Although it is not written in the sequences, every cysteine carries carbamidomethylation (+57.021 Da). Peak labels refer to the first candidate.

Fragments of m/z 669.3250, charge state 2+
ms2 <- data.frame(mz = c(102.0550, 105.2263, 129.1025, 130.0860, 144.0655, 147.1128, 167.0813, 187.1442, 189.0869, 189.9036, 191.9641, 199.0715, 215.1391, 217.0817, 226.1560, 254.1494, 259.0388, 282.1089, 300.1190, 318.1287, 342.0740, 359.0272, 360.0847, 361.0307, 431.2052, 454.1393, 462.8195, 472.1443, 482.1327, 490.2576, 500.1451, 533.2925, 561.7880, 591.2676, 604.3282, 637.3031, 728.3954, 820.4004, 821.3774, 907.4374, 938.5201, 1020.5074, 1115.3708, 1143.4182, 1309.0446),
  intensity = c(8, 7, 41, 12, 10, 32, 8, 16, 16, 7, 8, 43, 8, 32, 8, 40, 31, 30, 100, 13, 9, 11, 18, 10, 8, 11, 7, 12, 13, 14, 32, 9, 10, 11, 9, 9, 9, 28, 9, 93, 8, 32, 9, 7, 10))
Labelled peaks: 102.06 [immonium E]; 129.10 [y(1)-H2O]; 130.09 [y(1)-NH3]; 147.11 [y(1)]; 187.14 [int. TL-CO]; 189.09 [a(2)]; 199.07 [b(2)-H2O]; 215.14 [int. TL]; 217.08 [b(2)]; 300.12 [b(3)-H2O]; 318.13 [b(3)]; 431.21 [b(4)]; 533.29 [y(4)]; 604.33 [y(5)]; 820.40 [y(7)]; 907.44 [y(8)]; 1020.51 [y(9)]
Plausible peptides:
* DTTLSSEAKEEK, probability 99%
Molecular formula: C54H92N14O25
Theoretical neutral mass: 1336.6358 Da
Matched intensity: 58%
Bonds covered: 7 of 11
Neutral mass: 1336.635 Da
Order taken from the database: D1-T2, S6-E7, K9-E11

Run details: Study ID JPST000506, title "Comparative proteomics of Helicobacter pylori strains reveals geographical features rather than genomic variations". Conditions of this sample: organism: Helicobacter pylori. The digestion used trypsin.